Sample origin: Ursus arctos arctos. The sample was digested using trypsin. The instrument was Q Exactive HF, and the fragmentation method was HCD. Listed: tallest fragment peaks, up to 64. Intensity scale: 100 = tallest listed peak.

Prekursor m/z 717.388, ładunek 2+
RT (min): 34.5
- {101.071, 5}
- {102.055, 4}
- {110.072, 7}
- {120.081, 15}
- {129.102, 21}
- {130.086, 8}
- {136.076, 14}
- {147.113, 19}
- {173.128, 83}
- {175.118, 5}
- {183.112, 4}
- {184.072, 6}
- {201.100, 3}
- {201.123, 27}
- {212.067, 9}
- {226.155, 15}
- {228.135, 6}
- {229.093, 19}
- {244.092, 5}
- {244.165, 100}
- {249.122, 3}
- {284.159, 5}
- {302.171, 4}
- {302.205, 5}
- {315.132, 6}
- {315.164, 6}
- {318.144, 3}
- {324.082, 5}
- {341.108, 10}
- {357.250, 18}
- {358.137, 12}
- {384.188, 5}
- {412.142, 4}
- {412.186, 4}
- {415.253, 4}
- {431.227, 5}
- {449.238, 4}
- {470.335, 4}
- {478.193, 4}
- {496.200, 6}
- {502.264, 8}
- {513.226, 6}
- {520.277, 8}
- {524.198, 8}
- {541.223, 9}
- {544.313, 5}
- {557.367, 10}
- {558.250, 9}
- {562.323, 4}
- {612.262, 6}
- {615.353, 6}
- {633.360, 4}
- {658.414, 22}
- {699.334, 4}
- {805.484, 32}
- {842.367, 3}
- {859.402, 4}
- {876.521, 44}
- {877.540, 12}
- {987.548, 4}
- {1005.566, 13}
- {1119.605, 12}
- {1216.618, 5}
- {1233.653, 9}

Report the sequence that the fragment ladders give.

Neutral precursor mass: 1432.761 Da, from m/z 717.388 at charge 2+.

Reading the y ions from the C-terminus, with water plus a proton (19.018) as the start:
y1 147.113: +128.095 = K
y2 244.165: +97.052 = P
y3 357.250: +113.085 = L/I
y4 470.335: +113.085 = L/I
y5 557.367: +87.032 = S
y6 658.414: +101.047 = T
y7 805.484: +147.070 = F
y8 876.521: +71.037 = A
y9 1005.566: +129.045 = E
y10 1119.605: +114.039 = N
y11 1233.653: +114.048 = N
Interval from the last y ion to the full peptide (MH+): 200.12 = a gap that fits L/I + S, or T + V (order open)

b series (read from the N-terminus; start 1.007, a proton):
b2 201.123: +200.116 = a gap that fits L/I + S, or T + V (order open)
b3 315.164: +114.041 = N
b5 558.250: +243.086 = a gap that fits D + Q, or E + N, or G + W (order open)

Partial sequence: <gap 200.116>NNEAFTSLLPK. I and L are not distinguished.

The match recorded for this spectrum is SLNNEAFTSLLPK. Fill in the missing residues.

200.116: SL, 200.116 by calculation
The whole peptide comes to 1432.756 Da, against 1432.761 measured.

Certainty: 0.99
Fragment assignments: [(147.113, "y1"), (244.165, "y2"), (357.250, "y3"), (470.335, "y4"), (557.367, "y5"), (658.414, "y6"), (805.484, "y7"), (876.521, "y8"), (1005.566, "y9"), (1119.605, "y10"), (1233.653, "y11"), (201.123, "b2"), (315.164, "b3"), (558.250, "b5"), (129.102, "y1-H2O"), (130.086, "y1-NH3"), (226.155, "y2-H2O"), (987.548, "y9-H2O"), (1216.618, "y11-NH3"), (183.112, "b2-H2O"), (412.186, "b4-NH3"), (541.223, "b5-NH3"), (612.262, "b6-NH3"), (859.402, "b8-H2O"), (173.128, "a2"), (201.100, "internal NN-CO"), (228.135, "internal LN"), (229.093, "internal NN"), (244.092, "internal NE"), (249.122, "internal FT"), (284.159, "internal TSL-H2O"), (302.171, "internal TSL"), (315.132, "internal NEA"), (358.137, "internal NNE"), (415.253, "internal TSLL"), (449.238, "internal FTSL"), (102.055, "E immonium"), (120.081, "F immonium")]